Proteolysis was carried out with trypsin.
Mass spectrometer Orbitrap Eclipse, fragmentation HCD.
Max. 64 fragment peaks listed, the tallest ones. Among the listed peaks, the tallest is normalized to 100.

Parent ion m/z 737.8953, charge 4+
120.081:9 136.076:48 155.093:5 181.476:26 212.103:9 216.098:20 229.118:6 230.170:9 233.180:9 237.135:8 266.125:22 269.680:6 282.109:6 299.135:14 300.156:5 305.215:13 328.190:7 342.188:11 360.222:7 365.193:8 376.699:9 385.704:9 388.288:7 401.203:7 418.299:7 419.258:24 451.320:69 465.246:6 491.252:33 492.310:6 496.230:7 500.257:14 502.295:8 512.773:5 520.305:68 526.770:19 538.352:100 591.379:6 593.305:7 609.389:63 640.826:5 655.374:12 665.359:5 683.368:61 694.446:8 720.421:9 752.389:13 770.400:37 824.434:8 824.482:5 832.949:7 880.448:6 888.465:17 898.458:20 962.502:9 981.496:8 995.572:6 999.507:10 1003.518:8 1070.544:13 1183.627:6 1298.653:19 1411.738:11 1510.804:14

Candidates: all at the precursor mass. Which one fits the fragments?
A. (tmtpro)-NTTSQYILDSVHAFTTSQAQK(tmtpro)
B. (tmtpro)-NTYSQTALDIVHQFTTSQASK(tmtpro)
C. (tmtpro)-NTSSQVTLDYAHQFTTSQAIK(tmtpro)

B ((tmtpro)-NTYSQTALDIVHQFTTSQASK(tmtpro)).

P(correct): 99%
Peak labels:
mz,ion
451.320,y1
538.352,y2
269.680,y2²⁺
609.389,y3
824.482,y5
419.258,b1
520.305,b2
683.368,b3
770.400,b4
898.458,b5
999.507,b6
1070.544,b7
1183.627,b8
1298.653,b9
1411.738,b10
1510.804,b11
824.434,b12²⁺
888.465,b13²⁺
591.379,y3-H2O
720.421,y4-NH3
360.222,y4-H2O²⁺
502.295,b2-H2O
665.359,b3-H2O
752.389,b4-H2O
880.448,b5-H2O
981.496,b6-H2O
1003.518,b15-H2O²⁺
492.310,a2
655.374,a3
216.098,SQ internal
229.118,LD internal
237.135,VH internal
266.125,HQ internal
300.156,ALD internal
365.193,VHQ internal
401.203,TALD internal
465.246,DIVH internal
120.081,Imm-F
136.076,Imm-Y
305.215,tag ion